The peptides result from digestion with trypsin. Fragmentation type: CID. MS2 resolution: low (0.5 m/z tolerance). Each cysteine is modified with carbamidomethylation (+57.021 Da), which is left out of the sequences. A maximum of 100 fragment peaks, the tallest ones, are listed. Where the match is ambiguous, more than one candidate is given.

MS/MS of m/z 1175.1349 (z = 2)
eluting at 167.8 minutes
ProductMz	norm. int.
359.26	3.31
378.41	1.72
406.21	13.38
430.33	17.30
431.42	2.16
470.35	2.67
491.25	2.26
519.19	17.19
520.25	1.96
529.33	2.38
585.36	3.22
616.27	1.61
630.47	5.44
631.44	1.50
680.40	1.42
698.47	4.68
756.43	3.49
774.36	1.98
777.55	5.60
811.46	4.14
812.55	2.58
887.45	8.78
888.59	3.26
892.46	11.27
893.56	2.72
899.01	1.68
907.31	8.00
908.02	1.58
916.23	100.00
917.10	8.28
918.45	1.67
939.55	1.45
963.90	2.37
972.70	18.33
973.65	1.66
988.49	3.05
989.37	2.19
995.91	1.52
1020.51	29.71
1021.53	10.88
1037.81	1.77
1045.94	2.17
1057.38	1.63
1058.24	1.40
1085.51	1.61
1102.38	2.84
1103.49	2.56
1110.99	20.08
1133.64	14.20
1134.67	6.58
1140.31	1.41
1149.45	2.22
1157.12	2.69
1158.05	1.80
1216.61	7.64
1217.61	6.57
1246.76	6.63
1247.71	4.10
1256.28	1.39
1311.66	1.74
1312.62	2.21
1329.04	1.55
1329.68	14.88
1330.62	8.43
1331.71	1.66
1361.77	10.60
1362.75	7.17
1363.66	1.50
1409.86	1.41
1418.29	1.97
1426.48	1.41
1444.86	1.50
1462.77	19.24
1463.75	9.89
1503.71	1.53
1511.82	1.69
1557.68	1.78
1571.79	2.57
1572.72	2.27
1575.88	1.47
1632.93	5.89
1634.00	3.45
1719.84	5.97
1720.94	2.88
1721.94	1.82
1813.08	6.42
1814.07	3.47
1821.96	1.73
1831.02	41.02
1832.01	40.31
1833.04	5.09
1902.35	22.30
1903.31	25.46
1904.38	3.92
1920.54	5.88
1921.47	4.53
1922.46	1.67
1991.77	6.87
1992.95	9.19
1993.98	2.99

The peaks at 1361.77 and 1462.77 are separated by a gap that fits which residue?
Subtraction gives 101.00, which matches the residue mass of threonine (T) (101.05).

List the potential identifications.
(ac)-SFEIPTGLTDLLQDFTVAVLK (99%)

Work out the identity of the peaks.
359.26 is y3 | 430.33 is y4 | 529.33 is y5 | 630.47 is y6 | 777.55 is y7 | 892.46 is y8 | 1020.51 is y9 | 1133.64 is y10 | 1246.76 is y11 | 1361.77 is y12 | 1462.77 is y13 | 1632.93 is y15 | 1831.02 is y17 | 916.23 is y17^2+ | 972.70 is y18^2+ | 1110.99 is y20^2+ | 406.21 is b3 | 519.19 is b4 | 774.36 is b7 | 887.45 is b8 | 988.49 is b9 | 1103.49 is b10 | 1216.61 is b11 | 1329.68 is b12 | 1719.84 is b15 | 1813.08 is y17-H2O | 756.43 is b7-H2O | 1085.51 is b10-H2O | 1311.66 is b12-H2O | 1312.62 is b12-NH3 | 491.25 is a4 | 431.42 is y4 M+1 | 520.25 is b4 M+1 | 631.44 is y6 M+1 | 888.59 is b8 M+1 | 893.56 is y8 M+1 | 989.37 is b9 M+1 | 1021.53 is y9 M+1 | 1134.67 is y10 M+1 | 1217.61 is b11 M+1 | 1247.71 is y11 M+1 | 1330.62 is b12 M+1 | 1362.75 is y12 M+1 | 1463.75 is y13 M+1 | 1634.00 is y15 M+1 | 1720.94 is b15 M+1 | 1832.01 is y17 M+1

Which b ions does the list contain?
b3, b4, b7, b8, b9, b10, b11, b12 and b15.

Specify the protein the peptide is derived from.
cAMP-dependent protein kinase type II regulatory subunit (CGI_10014742, K1R158), residues 2 to 22; the same sequence is also encoded elsewhere (other genes: 3).

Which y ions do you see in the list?
y3, y4, y5, y6, y7, y8, y9, y10, y11, y12, y13, y15, y17, y18 and y20.